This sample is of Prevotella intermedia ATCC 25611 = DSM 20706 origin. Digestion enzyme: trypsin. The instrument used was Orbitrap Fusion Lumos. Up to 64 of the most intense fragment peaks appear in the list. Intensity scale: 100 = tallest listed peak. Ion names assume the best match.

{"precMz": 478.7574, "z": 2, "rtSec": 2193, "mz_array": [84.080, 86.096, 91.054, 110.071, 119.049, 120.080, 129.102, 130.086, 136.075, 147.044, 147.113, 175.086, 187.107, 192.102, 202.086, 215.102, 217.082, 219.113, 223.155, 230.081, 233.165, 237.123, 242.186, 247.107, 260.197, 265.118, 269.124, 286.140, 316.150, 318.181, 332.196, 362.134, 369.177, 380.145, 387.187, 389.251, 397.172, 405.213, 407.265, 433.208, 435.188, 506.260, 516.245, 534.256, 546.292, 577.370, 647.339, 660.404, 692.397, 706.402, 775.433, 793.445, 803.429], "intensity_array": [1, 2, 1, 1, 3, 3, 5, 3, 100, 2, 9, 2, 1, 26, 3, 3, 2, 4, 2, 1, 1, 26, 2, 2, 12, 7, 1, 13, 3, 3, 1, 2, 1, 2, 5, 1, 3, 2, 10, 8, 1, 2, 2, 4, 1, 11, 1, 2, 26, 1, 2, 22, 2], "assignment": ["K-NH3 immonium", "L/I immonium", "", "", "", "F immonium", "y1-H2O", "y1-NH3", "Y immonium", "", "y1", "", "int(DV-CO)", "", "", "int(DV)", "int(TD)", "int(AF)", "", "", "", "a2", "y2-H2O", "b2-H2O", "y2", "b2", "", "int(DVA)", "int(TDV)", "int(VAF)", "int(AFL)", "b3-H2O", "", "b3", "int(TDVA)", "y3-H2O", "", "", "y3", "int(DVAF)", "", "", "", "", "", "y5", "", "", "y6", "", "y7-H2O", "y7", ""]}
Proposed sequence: YTDVAFLK
Confidence: 0.99
Modifications: none
Share of listed intensity explained: 81%
Bonds covered: 6 of 7
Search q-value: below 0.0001
Observed mass: 955.500 Da
Order taken from the database: V4-A5